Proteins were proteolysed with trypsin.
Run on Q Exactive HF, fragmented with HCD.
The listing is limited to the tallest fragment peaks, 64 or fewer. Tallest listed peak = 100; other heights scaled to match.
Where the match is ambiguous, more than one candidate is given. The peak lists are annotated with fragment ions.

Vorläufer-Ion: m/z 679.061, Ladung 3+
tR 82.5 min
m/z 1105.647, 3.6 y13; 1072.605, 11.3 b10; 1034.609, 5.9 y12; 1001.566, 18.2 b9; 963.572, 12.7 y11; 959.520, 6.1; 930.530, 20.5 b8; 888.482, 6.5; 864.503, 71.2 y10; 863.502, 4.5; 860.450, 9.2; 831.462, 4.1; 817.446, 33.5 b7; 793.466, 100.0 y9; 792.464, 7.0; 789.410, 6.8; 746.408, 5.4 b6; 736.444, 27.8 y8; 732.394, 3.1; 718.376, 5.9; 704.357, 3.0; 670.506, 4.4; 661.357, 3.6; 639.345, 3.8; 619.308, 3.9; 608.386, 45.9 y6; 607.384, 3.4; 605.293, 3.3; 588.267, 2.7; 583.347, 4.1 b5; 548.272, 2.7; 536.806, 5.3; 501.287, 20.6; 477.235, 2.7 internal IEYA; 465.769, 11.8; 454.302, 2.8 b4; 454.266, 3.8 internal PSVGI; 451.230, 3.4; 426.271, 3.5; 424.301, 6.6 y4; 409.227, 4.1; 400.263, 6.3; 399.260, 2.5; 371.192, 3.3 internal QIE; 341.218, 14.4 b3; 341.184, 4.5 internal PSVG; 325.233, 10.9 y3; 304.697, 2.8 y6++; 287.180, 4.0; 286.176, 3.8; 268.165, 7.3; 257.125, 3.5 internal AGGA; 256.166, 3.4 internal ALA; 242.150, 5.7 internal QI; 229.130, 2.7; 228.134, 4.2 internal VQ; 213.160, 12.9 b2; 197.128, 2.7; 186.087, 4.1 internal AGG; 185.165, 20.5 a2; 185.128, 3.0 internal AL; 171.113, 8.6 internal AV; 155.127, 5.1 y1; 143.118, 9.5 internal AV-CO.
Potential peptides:
1. LVQIEYALAAVAGGAPSVGIK[Label:13C(6)15N(2)]	99%
Modified residues: a heavy SILAC label on K21
Matched intensity: 75%
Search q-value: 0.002
Observed mass: 2034.161 Da
Order taken from the database: L1-V2, G14-A15, P16-S17, G19-I20